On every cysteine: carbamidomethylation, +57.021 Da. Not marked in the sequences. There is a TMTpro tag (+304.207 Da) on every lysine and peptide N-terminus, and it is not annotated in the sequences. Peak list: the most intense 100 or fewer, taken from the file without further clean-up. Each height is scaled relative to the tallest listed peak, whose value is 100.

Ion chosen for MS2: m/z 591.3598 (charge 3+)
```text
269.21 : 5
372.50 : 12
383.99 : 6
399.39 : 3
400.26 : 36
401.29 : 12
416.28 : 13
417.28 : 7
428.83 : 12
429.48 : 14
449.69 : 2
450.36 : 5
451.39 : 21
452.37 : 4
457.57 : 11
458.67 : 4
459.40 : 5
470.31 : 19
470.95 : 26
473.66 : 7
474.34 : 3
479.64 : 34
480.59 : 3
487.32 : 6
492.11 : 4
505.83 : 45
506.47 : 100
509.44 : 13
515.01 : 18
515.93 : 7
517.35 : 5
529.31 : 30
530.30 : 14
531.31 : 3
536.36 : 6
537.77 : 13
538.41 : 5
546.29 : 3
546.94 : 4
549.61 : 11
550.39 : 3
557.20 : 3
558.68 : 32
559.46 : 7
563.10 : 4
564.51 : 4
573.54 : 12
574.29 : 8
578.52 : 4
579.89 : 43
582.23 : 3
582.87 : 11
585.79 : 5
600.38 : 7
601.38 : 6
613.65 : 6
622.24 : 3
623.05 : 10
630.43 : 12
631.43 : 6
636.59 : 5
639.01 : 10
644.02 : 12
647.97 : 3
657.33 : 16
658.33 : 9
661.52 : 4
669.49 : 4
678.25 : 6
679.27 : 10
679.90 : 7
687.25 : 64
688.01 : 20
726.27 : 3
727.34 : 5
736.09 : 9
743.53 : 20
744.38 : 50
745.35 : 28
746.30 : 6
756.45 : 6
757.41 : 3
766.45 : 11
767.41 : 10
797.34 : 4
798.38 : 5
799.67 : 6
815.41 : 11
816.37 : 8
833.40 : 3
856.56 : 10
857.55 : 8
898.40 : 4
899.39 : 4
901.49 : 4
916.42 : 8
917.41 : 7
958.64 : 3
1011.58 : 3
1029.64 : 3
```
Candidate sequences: {"VILLLTASQEPQR": "99%"}
Mods: only the fixed ones
Chemical formula: C73[13C]7H139N19[15N]2O23
Error: +2.7 ppm
Cleavages seen: 9 of 12
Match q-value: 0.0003
Residues the ladder does not order: V1-I2, P11-R13
What each peak is: y6 2+ or b4 2+ at 372.50; y3 at 400.26; y3 13C at 401.29; b6-H2O 2+ at 470.31; b6 2+ at 479.64; b7-H2O 2+ at 505.83; b7 2+ at 515.01; b2 at 517.35; y4 at 529.31; y4 13C at 530.30; b8-H2O 2+ at 549.61; b8 2+ at 558.68; b3 at 630.43; b3 13C at 631.43; y5 at 657.33; y5 13C at 658.33; b10 2+ at 687.25; b4 at 743.53; y6 at 744.38; y6 13C at 745.35; y7 at 815.41; b5 at 856.56; y8 at 916.42; y9 at 1029.64

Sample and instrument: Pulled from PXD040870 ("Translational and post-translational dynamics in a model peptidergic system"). Derived from Rattus norvegicus. Tissue lysed, trypsin digested, TMTpro 16-plex labelled and pooled; high pH reversed-phase fractionation (20 fractions) or TiO2/FeNTA phosphopeptide enrichment; nano-LC Orbitrap Fusion Lumos, SPS-MS3. Conditions of this sample: strain: Sprague Dawley; material: supraoptic nucleus (neuronal cell bodies); group: treatments mixed within TMT plex: control and 48 h water deprivation; fraction: 12. The digest was prepared with trypsin. MS2 spectra: CID, acquired on Orbitrap Fusion Lumos. Expect fragment mass errors of up to 0.5 m/z.